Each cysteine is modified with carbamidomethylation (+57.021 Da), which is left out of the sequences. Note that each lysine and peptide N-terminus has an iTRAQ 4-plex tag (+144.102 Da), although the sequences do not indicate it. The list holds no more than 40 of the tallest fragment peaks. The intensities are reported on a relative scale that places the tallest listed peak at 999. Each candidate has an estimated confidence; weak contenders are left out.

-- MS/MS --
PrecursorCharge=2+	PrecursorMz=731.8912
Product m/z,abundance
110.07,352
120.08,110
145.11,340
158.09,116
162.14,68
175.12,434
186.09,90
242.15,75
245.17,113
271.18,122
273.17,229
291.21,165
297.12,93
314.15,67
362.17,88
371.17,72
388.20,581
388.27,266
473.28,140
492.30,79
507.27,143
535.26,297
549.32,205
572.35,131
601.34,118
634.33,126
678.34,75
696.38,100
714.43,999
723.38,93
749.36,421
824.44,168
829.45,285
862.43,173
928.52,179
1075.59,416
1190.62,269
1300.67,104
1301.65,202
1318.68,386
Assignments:
- 175.12: y1 +R
- 473.28: y4 +GQL
- 601.34: y5 +Q
- 714.43: y6 +L
- 829.45: y7 +D
- 928.52: y8 +V
- 1075.59: y9 +F
- 1190.62: y10 +D
- 273.17: b1 +Q
- 388.20: b2 +D
- 535.26: b3 +F
- 634.33: b4 +V
- 749.36: b5 +D
- 158.09: y1-17
- 271.18: y2-17
- 371.17: b2-17
- 245.17: a1
- 507.27: a3
- 723.38: prec-17^2
- 186.09: QG internal
- 242.15: LQ internal
- 314.15: QGQ internal
- 362.17: DFV internal
- 120.08: immonium F
- 145.11: whole tag
Leading candidate: QDFVDLQGQLR (confident, 99%)
Mods: only the fixed ones
Chemical formula: C61[13C]3H103N18[15N]O20
Intensity explained: 70%
From protein: Carnitine O-acetyltransferase (Crat, P47934)
Protein positions: 127-137
Taxon: Mus musculus
Stretches of unproven order: G8-L10

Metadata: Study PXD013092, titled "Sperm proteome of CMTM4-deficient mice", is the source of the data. Sample source (organism): Mus musculus. Sample details: material: sperm; itraq mix: Cmtm4 knockout and wild type. Digestion protease: trypsin. Instrument of acquisition: Q Exactive.